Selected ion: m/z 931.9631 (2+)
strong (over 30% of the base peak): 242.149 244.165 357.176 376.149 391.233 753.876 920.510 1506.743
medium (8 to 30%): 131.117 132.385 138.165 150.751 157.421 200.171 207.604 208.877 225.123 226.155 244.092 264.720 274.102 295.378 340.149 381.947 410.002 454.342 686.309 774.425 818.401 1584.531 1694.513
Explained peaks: y2 244.17, y3 391.23, y8 920.51, y13 1506.74, y13++ 753.88, b2 242.15, b3 357.18, b6 686.31, y2-H2O 226.16, b2-NH3 225.12, b3-NH3 340.15, internal QD 244.09
Best candidate: LQDPTMQESLESIFPK
How sure: probable, 90%
Also possible: none close
Modifications: none
Chemical formula: C82H131N19O28S
Intensity explained: 67%
Bond coverage: 6 of 15
Residues whose order the peaks leave open: L1-Q2, P4-M6, Q7-E8, S9-I13, P15-K16

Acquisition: Sample source (organism): Arabidopsis thaliana. Protease used: trypsin. The mass spectrometer was Q Exactive. Multiply charged fragments may be listed at their singly charged m/z, since the data were charge-deconvoluted.